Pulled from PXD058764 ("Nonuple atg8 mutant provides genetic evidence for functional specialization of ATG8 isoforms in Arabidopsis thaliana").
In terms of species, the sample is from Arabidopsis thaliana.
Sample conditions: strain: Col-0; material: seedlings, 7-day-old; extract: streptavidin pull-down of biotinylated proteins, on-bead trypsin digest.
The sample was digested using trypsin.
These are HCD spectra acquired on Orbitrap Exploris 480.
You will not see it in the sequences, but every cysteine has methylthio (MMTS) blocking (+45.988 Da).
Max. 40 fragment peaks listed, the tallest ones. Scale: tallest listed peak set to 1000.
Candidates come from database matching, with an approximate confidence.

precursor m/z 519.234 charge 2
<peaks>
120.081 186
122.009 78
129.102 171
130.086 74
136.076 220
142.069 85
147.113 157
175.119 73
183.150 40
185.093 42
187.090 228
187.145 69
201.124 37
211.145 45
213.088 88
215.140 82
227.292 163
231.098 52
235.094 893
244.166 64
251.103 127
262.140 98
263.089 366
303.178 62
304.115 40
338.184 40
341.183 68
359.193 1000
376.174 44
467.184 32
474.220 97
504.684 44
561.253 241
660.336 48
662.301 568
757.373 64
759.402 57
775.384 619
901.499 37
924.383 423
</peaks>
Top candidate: LCLTSDPDK
Confidence: almost certain, 99%
Also possible: none
Molecular formula: C42H72N10O16S2
Theoretical neutral mass: 1036.4569 Da
Explained intensity: 75%
Peak identities: y1-H2O = 129.102, y1-NH3 = 130.086, y1 = 147.113, int. DP-CO = 185.093, int. LT-CO = 187.145, int. DP = 213.088, int. LT = 215.140, a2 = 235.094, y2 = 262.140, b2 = 263.089, int. TSD = 304.115, y3-H2O = 341.183, y3 = 359.193, b3 = 376.174, y4 = 474.220, y5 = 561.253, y6 = 662.301, y7-H2O = 757.373, y7 = 775.384, y8 = 924.383